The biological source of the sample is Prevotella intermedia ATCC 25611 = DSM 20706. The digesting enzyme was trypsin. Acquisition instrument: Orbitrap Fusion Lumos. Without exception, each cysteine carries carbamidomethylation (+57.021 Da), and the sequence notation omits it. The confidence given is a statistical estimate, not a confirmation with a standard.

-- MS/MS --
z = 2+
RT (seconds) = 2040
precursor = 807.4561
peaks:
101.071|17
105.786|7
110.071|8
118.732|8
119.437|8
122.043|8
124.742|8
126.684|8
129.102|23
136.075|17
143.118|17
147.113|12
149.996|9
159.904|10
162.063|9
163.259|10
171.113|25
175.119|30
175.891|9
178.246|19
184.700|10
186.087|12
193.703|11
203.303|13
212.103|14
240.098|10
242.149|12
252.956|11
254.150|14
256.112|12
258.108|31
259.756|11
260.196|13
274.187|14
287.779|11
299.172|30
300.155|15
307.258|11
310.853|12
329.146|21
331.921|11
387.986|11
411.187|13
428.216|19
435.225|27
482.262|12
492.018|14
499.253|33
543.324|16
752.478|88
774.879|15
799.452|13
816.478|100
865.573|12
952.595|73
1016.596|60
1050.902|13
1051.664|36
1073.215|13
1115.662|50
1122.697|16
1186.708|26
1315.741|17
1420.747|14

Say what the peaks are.
- 101.07: imm. Q
- 143.12: a2
- 171.11: b2
- 175.12: y1
- 274.19: y2
- 299.17: b3
- 300.16: internal-EAV
- 329.15: internal-QEA
- 411.19: b4-17
- 428.22: b4
- 499.25: b5
- 752.48: y7-64
- 799.45: y7-17
- 816.48: y7
- 952.60: y9-64
- 1016.60: y9
- 1051.66: y10-64
- 1115.66: y10
- 1122.70: y11-64
- 1186.71: y11
- 1315.74: y12

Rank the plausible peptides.
GIQEAVSIPVM(ox)AKVR - 0.99

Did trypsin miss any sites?
1 in total, after K13.

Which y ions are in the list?
y1, y2, y7, y9, y10, y11 and y12.

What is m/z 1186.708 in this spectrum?
m/z 1186.708 = y11; the last 11 residues (AVSIPVMAKVR), charge 1+.

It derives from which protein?
Pyridoxal 5'-phosphate synthase subunit PdxS (pdxS, A0A0S3UJQ7), residues 68 to 82.